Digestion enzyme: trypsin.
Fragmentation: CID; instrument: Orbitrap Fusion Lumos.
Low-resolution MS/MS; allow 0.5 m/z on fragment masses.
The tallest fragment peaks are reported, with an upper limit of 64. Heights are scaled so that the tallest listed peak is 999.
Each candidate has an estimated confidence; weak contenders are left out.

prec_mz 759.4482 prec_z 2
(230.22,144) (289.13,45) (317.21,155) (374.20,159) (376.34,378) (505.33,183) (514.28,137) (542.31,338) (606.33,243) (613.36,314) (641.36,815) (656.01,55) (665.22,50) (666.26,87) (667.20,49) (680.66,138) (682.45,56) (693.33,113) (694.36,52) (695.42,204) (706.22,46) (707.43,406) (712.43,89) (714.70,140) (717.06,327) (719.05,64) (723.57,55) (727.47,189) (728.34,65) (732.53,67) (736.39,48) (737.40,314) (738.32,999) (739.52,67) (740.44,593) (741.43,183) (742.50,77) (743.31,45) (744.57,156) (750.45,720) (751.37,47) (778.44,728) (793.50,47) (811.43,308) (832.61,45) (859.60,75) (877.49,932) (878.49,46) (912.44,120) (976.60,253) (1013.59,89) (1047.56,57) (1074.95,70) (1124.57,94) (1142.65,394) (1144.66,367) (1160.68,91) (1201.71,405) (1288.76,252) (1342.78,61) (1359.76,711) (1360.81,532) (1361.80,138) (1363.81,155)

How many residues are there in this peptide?
Residues: 11.

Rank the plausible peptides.
(tmt)-SGPAVVATTEK(tmt) - very strong

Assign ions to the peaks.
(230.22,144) [unknown] (289.13,45) [a1] (317.21,155) [b1] (374.20,159) [b2] (376.34,378) [y1] (505.33,183) [y2] (514.28,137) [a4] (542.31,338) [b4] (606.33,243) [y3] (613.36,314) [unknown] (641.36,815) [b5] (656.01,55) [unknown] (665.22,50) [unknown] (666.26,87) [unknown] (667.20,49) [unknown] (680.66,138) [unknown] (682.45,56) [unknown] (693.33,113) [unknown] (694.36,52) [unknown] (695.42,204) [unknown] (706.22,46) [unknown] (707.43,406) [y4] (712.43,89) [a6] (714.70,140) [unknown] (717.06,327) [unknown] (719.05,64) [unknown] (723.57,55) [unknown] (727.47,189) [unknown] (728.34,65) [unknown] (732.53,67) [unknown] (736.39,48) [unknown] (737.40,314) [unknown] (738.32,999) [unknown] (739.52,67) [unknown] (740.44,593) [b6] (741.43,183) [b6 iso1] (742.50,77) [unknown] (743.31,45) [unknown] (744.57,156) [unknown] (750.45,720) [parent-18^2] (751.37,47) [unknown] (778.44,728) [y5] (793.50,47) [b7-18] (811.43,308) [b7] (832.61,45) [unknown] (859.60,75) [y6-18] (877.49,932) [y6] (878.49,46) [y6 iso1] (912.44,120) [b8] (976.60,253) [y7] (1013.59,89) [b9] (1047.56,57) [y8] (1074.95,70) [unknown] (1124.57,94) [b10-18] (1142.65,394) [b10] (1144.66,367) [y9] (1160.68,91) [unknown] (1201.71,405) [y10] (1288.76,252) [unknown] (1342.78,61) [unknown] (1359.76,711) [unknown] (1360.81,532) [unknown] (1361.80,138) [unknown] (1363.81,155) [unknown]